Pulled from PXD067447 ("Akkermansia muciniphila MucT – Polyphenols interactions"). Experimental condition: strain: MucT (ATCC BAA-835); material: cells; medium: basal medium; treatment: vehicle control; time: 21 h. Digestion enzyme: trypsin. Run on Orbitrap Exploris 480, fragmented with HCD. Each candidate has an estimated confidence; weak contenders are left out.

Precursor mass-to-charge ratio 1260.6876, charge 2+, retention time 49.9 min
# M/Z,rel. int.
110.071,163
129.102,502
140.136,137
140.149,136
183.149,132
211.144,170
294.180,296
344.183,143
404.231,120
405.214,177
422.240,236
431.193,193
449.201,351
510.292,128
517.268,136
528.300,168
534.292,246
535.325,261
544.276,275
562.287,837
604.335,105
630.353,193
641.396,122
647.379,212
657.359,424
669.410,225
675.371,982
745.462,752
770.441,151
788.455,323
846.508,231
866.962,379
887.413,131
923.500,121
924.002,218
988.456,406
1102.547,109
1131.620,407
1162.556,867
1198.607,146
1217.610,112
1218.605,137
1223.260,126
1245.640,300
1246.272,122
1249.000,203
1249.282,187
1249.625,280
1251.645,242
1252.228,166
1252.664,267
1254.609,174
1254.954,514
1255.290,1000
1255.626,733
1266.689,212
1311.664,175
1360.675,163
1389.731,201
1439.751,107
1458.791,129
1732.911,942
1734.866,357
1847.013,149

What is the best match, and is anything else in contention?
AFTELLLPFKDNPGMTPLLQFK
ID confidence: 99%

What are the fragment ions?
129.102 y1-H2O
183.149 internal LP-CO
211.144 internal LP
294.180 y2
344.183 internal TEL
404.231 y3-H2O
405.214 y3-NH3
422.240 y3
431.193 b4-H2O
449.201 b4
534.292 a5
535.325 y4
544.276 b5-H2O
562.287 b5
647.379 a6
657.359 b6-H2O
675.371 b6
745.462 y6
770.441 b7-H2O
788.455 b7
846.508 y7
866.962 y15++
923.500 y16++
924.002 y16++ iso1
1131.620 y10
1389.731 b12
1732.911 y15